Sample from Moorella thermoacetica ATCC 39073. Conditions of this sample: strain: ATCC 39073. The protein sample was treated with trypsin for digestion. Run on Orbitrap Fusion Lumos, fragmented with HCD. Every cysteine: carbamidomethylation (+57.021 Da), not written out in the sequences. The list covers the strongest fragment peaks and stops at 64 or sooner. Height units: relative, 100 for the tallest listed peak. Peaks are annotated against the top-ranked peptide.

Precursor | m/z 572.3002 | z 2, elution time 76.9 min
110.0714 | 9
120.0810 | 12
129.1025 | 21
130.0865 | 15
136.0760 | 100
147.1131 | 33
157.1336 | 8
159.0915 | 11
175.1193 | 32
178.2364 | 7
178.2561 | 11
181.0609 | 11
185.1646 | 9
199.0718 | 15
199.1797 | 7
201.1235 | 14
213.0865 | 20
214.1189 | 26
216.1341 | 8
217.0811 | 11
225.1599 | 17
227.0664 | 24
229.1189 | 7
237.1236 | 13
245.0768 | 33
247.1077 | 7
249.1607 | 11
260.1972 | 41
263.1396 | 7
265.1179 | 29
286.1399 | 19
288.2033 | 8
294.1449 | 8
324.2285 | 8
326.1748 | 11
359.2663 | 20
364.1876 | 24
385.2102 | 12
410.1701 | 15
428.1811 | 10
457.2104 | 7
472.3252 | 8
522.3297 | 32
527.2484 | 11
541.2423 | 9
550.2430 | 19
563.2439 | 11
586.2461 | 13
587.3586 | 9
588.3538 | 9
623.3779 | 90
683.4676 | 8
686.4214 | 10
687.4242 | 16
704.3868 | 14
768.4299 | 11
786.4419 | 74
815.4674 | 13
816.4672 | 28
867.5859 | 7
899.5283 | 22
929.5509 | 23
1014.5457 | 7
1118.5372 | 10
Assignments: 129.1025 [y1-H2O], 130.0865 [y1-NH3], 136.0760 [Imm-Y], 147.1131 [y1], 201.1235 [internal DL-CO], 217.0811 [a2], 227.0664 [b2-H2O], 229.1189 [internal DL], 237.1236 [internal YT-CO], 245.0768 [b2], 247.1077 [internal YT-H2O], 260.1972 [y2], 263.1396 [internal YV], 265.1179 [internal YT], 359.2663 [y3], 364.1876 [internal TYV], 385.2102 [y6-NH3++], 410.1701 [internal YTY-H2O], 428.1811 [internal YTY], 522.3297 [y4], 527.2484 [internal YTYV], 623.3779 [y5], 768.4299 [y6-H2O], 786.4419 [y6], 899.5283 [y7], 1014.5457 [y8]
Hits: {"EDLYTYVLK": "99%"}
Mods: none
Precursor mass error: -0.1 ppm
Explained intensity: 59%
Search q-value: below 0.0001
Observed mass: 1142.586 Da
Residues the ladder does not order: none